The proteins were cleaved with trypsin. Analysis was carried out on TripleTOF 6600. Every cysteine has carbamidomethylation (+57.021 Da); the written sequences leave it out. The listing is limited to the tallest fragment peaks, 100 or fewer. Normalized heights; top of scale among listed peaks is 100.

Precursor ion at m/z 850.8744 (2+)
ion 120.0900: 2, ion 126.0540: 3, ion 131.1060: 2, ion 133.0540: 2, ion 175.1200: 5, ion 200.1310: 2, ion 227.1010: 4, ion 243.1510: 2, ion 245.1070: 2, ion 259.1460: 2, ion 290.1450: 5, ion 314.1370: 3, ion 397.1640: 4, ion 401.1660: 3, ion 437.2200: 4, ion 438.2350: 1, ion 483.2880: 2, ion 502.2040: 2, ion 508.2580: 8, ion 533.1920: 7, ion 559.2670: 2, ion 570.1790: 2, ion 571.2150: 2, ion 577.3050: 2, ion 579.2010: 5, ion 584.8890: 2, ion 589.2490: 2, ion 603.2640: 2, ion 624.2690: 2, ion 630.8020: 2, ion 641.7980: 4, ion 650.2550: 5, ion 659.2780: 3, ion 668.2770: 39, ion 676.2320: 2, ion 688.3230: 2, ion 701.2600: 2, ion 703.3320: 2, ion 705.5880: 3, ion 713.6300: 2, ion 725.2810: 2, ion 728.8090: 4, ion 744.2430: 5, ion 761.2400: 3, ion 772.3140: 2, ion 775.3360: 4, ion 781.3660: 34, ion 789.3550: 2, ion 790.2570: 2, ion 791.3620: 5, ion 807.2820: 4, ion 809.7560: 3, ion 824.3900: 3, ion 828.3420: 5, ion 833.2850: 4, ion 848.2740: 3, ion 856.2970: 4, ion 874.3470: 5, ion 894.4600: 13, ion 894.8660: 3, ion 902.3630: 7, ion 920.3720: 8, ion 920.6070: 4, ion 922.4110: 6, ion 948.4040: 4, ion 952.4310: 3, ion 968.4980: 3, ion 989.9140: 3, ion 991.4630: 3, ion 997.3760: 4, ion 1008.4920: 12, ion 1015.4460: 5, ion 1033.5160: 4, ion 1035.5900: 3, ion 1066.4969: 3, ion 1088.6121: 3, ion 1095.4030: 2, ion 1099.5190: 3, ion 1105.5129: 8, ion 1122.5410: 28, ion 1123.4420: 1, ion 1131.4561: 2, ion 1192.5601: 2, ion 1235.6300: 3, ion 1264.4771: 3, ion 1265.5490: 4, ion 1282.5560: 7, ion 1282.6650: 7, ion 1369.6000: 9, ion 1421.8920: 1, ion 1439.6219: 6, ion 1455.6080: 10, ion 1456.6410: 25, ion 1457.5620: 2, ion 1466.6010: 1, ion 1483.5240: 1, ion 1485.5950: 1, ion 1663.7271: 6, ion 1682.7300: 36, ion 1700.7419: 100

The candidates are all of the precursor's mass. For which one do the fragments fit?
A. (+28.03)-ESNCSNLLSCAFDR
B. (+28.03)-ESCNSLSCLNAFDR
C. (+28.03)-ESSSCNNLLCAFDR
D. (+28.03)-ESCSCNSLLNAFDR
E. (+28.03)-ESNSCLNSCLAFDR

It's C: (+28.03)-ESSSCNNLLCAFDR.

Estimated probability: 90%
Peak assignments:
- 175.12: y1
- 227.10: b2-H2O
- 290.15: y2
- 314.14: b3-H2O
- 401.17: b4-H2O
- 437.22: y3
- 502.20: int. CNNL
- 508.26: y4
- 579.20: b5
- 641.80: y10^2
- 668.28: y5
- 676.23: b6-NH3
- 728.81: y12^2
- 781.37: y6
- 790.26: b7-NH3
- 807.28: b7
- 894.46: y7
- 902.36: b8-H2O
- 920.37: b8
- 991.46: y8-NH3
- 1008.49: y8
- 1015.45: b9-H2O
- 1105.51: y9-NH3
- 1122.54: y9
- 1265.55: y10-NH3
- 1282.56: y10
- 1369.60: y11
- 1439.62: y12-NH3
- 1456.64: y12
- 1700.74: prec